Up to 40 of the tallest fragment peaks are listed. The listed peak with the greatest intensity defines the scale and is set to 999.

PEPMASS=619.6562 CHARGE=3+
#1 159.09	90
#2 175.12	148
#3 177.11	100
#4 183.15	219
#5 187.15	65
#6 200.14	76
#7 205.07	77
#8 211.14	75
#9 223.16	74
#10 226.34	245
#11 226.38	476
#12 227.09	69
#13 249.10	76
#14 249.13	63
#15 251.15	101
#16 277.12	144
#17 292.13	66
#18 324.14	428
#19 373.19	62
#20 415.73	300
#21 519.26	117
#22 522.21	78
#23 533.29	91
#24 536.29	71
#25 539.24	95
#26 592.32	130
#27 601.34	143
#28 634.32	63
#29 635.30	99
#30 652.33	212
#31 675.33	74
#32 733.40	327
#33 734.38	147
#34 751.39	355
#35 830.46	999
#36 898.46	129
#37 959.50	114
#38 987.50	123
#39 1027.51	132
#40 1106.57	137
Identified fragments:
y1: 175.12
y4: 533.29
y6: 733.40
y7: 830.46
y7²⁺: 415.73
y8: 959.50
y9: 1106.57
b4: 539.24
b5: 652.33
b6: 751.39
b7: 898.46
b8: 1027.51
b2-NH3: 249.10
b4-NH3: 522.21
b5-H2O: 634.32
b5-NH3: 635.30
int(PL-CO): 183.15
int(PL): 211.14
int(HL-CO): 223.16
int(HL): 251.15
int(FE): 277.12
Assignment: QHLC[Carbamidomethyl]LVFEPLSMNLR [almost certain, 99%]
Modifications: carbamidomethylation on C4 | Monoisotopic mass: 1855.9437 Da | Intensity explained: 60% | Protein: Serine/threonine-protein kinase PRP4 homolog (PRP4K, Q13523) | Location: 761-775 | Protein's organism: Homo sapiens | Precursor neutral mass: 1855.947 Da

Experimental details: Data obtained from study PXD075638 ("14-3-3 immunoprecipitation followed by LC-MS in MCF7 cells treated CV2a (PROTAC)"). The sample was sourced from Homo sapiens. Recorded for this sample: strain: MCF7; material: cells; extract: pan-14-3-3 immunoprecipitation. Cleavage enzyme: trypsin. Precursors were fragmented using HCD; instrument: Orbitrap Exploris 480.